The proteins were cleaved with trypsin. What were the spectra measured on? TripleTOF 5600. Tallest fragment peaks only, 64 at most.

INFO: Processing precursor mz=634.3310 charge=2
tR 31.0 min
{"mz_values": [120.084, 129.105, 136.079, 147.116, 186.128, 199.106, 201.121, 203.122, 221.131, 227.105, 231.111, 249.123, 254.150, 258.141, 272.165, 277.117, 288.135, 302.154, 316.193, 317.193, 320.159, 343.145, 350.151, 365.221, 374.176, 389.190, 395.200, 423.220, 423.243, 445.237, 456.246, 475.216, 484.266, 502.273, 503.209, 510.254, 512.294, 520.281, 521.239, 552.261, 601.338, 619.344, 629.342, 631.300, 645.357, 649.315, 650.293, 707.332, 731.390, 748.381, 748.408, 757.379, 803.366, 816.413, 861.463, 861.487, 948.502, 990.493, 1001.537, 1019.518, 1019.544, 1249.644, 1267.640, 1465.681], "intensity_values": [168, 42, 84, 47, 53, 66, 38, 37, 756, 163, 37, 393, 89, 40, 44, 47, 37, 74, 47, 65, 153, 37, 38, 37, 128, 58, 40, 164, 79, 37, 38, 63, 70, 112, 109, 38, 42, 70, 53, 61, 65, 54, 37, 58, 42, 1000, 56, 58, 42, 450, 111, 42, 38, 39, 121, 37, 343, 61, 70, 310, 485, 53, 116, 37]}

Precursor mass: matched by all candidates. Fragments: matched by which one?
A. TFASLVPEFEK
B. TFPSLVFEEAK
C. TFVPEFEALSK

Option A: TFASLVPEFEK.

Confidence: high
Identified fragments: [(649.315, "y5"), (221.131, "a2"), (1019.544, "y9"), (748.381, "y6"), (249.123, "b2"), (948.502, "y8"), (423.220, "y3"), (320.159, "b3"), (861.463, "y7"), (502.273, "b5-H2O"), (503.209, "internal PEFE"), (302.154, "b3-H2O"), (520.281, "b5"), (1001.537, "y9-H2O"), (601.338, "b6-H2O"), (552.261, "y4"), (389.190, "b4-H2O"), (631.300, "y5-H2O"), (619.344, "b6"), (147.116, "y1"), (277.117, "internal EF"), (258.141, "y2-H2O"), (201.121, "internal SL"), (231.111, "b2-H2O")]